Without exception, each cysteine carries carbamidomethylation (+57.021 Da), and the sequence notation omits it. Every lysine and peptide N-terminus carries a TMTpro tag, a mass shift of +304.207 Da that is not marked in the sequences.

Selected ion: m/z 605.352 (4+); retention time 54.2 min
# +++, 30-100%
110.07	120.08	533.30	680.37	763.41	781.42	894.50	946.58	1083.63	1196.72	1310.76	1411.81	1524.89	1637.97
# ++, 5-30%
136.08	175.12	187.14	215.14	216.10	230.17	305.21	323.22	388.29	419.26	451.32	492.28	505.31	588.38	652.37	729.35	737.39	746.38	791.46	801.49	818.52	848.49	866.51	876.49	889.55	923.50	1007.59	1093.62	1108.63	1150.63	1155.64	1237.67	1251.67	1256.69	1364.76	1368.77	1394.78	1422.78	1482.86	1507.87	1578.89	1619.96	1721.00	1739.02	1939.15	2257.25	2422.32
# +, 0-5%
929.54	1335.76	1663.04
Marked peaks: H immonium at 110.07; F immonium at 120.08; y1 at 175.12; internal TL-CO at 187.14; internal TL at 215.14; internal TN at 216.10; cleaved tag at 305.21; b1 at 419.26; a2 at 505.31; b2 at 533.30; a3 at 652.37; b3 at 680.37; b4-H2O at 763.41; b4 at 781.42; y4-NH3 at 801.49; y4 at 818.52; a5 at 866.51; b5-H2O at 876.49; y5 at 889.55; b5 at 894.50; y6-NH3 at 929.54; y6 at 946.58; b6 at 1007.59; y7 at 1083.63; b7 at 1108.63; y8 at 1196.72; y9 at 1310.76; b9 at 1335.76; y10-NH3 at 1394.78; y10 at 1411.81; y11-NH3 at 1507.87; y11 at 1524.89; y12-H2O at 1619.96; y12 at 1637.97; y13-H2O at 1721.00; y13 at 1739.02
Proposed peptides:
#1 NNFTLLTNLHGAPNKR | almost certain, 99%
Monoisotopic mass: 2417.3789 Da; Matched intensity: 80%; Protein: 3',5'-cyclic-AMP phosphodiesterase 4B (Pde4b, P14646); Position in protein: 181-196; Species: Rattus norvegicus; Measured neutral mass: 2417.379 Da; Order taken from the database: P13-K15

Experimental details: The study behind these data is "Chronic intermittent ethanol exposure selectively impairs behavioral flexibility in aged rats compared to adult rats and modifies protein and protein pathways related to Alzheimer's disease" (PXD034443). Material from Rattus norvegicus was analysed. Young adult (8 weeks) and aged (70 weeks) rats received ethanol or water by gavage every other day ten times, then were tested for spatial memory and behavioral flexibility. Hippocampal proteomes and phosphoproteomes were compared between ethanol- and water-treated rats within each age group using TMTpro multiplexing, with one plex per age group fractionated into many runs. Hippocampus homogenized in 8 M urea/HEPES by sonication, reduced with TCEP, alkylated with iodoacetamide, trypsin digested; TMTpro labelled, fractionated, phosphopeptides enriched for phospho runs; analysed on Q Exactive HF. Experimental condition: material: hippocampus; time: young adult (8 weeks old at start); tmt mix: ethanol gavage and water gavage rats; fraction: 21. Digest: trypsin. Mass spectrometer: Q Exactive HF.